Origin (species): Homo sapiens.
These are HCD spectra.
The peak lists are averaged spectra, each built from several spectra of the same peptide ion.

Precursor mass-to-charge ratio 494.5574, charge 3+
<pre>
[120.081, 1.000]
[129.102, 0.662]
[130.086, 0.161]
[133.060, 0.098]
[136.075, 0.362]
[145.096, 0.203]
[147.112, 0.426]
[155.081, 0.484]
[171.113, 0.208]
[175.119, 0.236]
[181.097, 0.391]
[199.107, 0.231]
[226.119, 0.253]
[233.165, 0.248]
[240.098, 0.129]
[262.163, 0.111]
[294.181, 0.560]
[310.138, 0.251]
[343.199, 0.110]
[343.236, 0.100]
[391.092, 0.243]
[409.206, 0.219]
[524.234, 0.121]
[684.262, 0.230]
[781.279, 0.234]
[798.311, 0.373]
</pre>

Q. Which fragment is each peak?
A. 147.112 is y1 +K, 294.181 is y2 +F, 409.206 is y3 +D, 524.234 is y4 +D, 684.262 is y5 +C[Carbamidomethyl], 798.311 is y6 +N, 129.102 is y1-H2O, 130.086 is y1-NH3, 781.279 is y6-NH3, 155.081 is b2-H2O, 226.119 is b3-H2O, 145.096 is a2, 171.113 is int PT-CO, 181.097 is int PT-H2O, 199.107 is int PT, 391.092 is int C[Carbamidomethyl]DD, 120.081 is F immonium

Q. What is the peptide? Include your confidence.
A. {"ATAPTELNC[Carbamidomethyl]DDFK": "confident, 99%"}